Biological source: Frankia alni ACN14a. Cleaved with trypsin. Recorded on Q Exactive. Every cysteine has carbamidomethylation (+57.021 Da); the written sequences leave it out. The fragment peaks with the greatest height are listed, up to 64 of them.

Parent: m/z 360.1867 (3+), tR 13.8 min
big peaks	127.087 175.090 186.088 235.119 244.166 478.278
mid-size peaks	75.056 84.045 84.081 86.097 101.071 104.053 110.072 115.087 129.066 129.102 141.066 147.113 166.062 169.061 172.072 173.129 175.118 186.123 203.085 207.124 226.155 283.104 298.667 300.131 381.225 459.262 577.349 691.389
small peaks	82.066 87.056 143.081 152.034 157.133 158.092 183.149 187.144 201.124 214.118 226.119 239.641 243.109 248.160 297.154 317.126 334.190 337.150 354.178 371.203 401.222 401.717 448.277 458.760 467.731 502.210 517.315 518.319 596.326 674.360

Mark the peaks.
y1 +K 147.113, y2 +P 244.166, y3 +H 381.225, y4 +P 478.278, y4²⁺ 239.641, y5 +V 577.349, y6 +N 691.389, b2 +AM 203.085, b5 +GQN 502.210, y1-H2O 129.102, y2-H2O 226.155, y6-NH3 674.360, y7-NH3²⁺ 401.717, a2 175.090, int GQN 300.131, int MGQ 317.126, int VPH 334.190, imm(Q-NH3) 84.045, imm(K-NH3) 84.081, imm(N) 87.056, imm(Q) 101.071, imm(M) 104.053, imm(H) 110.072

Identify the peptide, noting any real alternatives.
AMGQNVPHPK
Estimated confidence: 0.99